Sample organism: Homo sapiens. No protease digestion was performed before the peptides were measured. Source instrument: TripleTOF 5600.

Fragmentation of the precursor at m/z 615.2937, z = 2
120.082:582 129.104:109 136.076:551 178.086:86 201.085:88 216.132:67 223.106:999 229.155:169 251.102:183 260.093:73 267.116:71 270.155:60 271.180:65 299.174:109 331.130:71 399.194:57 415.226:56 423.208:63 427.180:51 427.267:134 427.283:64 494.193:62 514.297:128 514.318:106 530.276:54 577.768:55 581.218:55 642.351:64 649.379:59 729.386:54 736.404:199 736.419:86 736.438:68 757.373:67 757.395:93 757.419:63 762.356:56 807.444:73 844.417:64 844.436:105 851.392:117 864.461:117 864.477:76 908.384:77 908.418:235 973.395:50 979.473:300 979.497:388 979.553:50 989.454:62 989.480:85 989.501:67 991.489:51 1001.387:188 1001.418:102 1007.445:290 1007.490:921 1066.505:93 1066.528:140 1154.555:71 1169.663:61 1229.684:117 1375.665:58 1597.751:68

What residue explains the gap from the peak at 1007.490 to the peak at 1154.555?
Observed 147.065, residue mass 147.068, matched to phenylalanine (F).

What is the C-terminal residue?
Glycine (G)

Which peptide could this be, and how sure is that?
YSDGASKAAGVFG 99%

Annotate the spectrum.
{"223.106": "y2", "1007.490": "b11", "120.082": "immonium F", "136.076": "immonium Y", "979.473": "y11", "908.418": "b10", "736.404": "y8", "251.102": "b2", "851.392": "b9", "864.461": "y10", "299.174": "int AAGV", "1066.505": "y12", "989.480": "b11-H2O", "807.444": "y9", "1154.555": "b12", "271.180": "int KAA", "494.193": "b5", "649.379": "y7", "762.356": "b8-H2O", "577.768": "b12²⁺", "581.218": "b6"}

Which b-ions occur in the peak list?
b2, b5, b6, b9, b10, b11 and b12.